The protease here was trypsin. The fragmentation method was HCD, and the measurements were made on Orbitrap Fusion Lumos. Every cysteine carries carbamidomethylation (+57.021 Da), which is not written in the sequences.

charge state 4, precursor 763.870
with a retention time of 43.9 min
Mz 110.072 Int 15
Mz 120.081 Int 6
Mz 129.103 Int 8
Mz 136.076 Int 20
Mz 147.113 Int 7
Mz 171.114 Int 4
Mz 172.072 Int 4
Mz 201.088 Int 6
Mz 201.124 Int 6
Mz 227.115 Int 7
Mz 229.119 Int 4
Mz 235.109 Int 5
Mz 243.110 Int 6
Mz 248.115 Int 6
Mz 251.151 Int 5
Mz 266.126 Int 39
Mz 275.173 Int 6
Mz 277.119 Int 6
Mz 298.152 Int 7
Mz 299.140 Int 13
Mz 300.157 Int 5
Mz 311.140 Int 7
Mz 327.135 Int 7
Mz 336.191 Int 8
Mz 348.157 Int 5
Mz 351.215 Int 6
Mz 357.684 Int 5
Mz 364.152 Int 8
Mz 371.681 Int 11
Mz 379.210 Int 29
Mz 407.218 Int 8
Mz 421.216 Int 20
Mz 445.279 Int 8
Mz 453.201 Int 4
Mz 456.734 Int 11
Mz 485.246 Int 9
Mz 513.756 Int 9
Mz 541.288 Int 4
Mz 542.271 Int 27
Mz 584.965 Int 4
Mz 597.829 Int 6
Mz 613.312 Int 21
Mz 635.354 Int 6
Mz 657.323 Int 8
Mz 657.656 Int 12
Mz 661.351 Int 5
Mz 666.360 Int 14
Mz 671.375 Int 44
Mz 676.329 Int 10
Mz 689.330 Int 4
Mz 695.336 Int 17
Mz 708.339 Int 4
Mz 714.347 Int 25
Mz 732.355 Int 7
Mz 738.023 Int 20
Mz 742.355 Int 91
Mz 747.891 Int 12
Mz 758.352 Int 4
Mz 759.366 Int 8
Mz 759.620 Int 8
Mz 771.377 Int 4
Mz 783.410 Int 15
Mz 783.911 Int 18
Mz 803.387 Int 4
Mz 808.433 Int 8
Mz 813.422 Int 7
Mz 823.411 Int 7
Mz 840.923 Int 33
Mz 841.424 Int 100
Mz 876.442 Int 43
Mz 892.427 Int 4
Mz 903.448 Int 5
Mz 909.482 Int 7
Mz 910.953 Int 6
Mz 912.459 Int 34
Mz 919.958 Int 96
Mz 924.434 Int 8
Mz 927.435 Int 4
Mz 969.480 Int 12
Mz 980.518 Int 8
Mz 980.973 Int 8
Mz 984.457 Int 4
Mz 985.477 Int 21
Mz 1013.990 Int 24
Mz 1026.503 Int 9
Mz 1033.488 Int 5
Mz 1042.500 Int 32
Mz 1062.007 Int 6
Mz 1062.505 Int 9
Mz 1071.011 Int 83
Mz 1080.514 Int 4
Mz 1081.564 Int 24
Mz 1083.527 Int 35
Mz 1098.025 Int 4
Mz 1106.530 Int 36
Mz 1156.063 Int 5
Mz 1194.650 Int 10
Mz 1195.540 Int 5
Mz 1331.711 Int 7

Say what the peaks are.
- y1 +K, 147.113
- y3 +GA, 275.173
- y5 +GL, 445.279
- y7 +PE, 671.375
- y7^2, 336.191
- y8 +H, 808.433
- y9 +T, 909.482
- y10 +A, 980.518
- y11 +T, 1081.564
- y11^2, 541.288
- y12 +I, 1194.650
- y12^2, 597.829
- y13 +H, 1331.711
- y13^2, 666.360
- y14^2 +Y, 747.891
- y15^2 +A, 783.410
- y16^2 +D, 840.923
- y17^2 +A, 876.442
- y18^2 +S, 919.958
- y19^2 +M, 985.477
- y19^3, 657.323
- y20^2 +G, 1013.990
- y20^3, 676.329
- y21^2 +G, 1042.500
- y21^3, 695.336
- y22^2 +G, 1071.011
- y22^3, 714.347
- y23^2 +A, 1106.530
- y23^3, 738.023
- y24^2 +V, 1156.063
- b3 +GAH, 266.126
- b4 +I, 379.210
- b5 +Y, 542.271
- b6 +A, 613.312
- b7 +E, 742.355
- b7^2, 371.681
- b8 +V, 841.424
- b8^2, 421.216
- b9 +A, 912.459
- b9^2, 456.734
- b10 +G, 969.480
- b10^2, 485.246
- b11 +G, 1026.503
- b11^2, 513.756
- b12 +G, 1083.527
- y1-H2O, 129.103
- y2-NH3, 201.124
- y18-H2O^2, 910.953
- y21-H2O^2, 1033.488
- y22-H2O^2, 1062.007
- y22-NH3^2, 1062.505
- y23-NH3^2, 1098.025
- b3-H2O, 248.115
- b6-H2O^2, 298.152
- b8-H2O, 823.411
- a4, 351.215
- precursor-H2O^4, 759.366
- precursor-NH3^4, 759.620
- VA internal, 171.114
- GGG internal, 172.072
- AE internal, 201.088
- EV internal, 229.119
- YA internal, 235.109
- AGGG internal, 243.110
- HI internal, 251.151
- AEV internal, 300.157
- YAE internal, 364.152
- imm(H), 110.072
- imm(Y), 136.076
- y19^3 13C, 657.656
- y15^2 13C, 783.911

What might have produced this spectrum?
* GAHIYAEVAGGGMSADAYHITATHPEGLGAK: confident, 99%

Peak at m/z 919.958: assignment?
m/z 919.958 represents y18^2, namely the last 18 residues (SADAYHITATHPEGLGAK), charge 2+.